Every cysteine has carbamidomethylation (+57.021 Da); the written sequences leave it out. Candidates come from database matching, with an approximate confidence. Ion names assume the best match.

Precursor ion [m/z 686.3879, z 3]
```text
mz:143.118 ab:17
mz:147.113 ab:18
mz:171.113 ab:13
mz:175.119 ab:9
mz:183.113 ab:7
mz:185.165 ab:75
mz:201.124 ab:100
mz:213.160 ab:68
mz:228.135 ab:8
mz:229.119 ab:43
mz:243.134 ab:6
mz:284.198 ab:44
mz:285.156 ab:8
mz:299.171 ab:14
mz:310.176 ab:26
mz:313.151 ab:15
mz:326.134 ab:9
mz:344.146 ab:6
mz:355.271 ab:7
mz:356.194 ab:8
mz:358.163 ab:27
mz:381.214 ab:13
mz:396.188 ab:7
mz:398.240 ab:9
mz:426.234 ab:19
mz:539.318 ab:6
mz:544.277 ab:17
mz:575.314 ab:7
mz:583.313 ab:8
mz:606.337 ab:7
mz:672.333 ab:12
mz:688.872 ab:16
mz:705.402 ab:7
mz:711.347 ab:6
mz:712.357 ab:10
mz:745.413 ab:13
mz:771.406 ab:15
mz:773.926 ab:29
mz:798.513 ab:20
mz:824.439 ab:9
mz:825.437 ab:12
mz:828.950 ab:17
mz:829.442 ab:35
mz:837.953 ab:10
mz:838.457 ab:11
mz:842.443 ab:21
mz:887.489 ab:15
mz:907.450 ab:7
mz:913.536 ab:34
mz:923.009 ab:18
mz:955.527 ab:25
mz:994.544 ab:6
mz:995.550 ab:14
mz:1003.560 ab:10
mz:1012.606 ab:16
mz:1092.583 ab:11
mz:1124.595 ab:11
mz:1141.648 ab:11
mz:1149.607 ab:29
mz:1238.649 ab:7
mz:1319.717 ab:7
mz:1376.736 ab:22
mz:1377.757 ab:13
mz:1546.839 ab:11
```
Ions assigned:
mz,ion
147.113,y1
310.176,y2
381.214,y3
544.277,y4
672.333,y5
771.406,y6
842.443,y7
955.527,y8
1092.583,y9
1149.607,y10
1319.717,y12
1376.736,y13
688.872,y13(2+)
745.413,y14(2+)
1546.839,y15
773.926,y15(2+)
837.953,y16(2+)
887.489,y17(2+)
923.009,y18(2+)
213.160,b2
284.198,b3
829.442,y16-17(2+)
185.165,a2
143.118,int(VA-28)
171.113,int(VA)
228.135,int(VQ)
285.156,int(VQG)
299.171,int(AVQ)
356.194,int(AVQG)
398.240,int(VAVQ)
838.457,y16(2+) iso1
Putative peptide: IVAVQGLGGLGHLAVQYAYK (0.99)
Mods: none; Theoretical neutral mass: 2056.1469 Da; Error: -2.5 ppm; Share of listed intensity explained: 56%; Taxon: Gibberella zeae; Neutral mass: 2056.142 Da; Stretches of unproven order: I1-V2, G9-L10

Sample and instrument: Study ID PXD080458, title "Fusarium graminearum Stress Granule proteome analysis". The material is from Fusarium graminearum. Recorded for this sample: extract: stress granule-enriched fraction. Cleaved with trypsin. For these measurements the instrument was Q Exactive.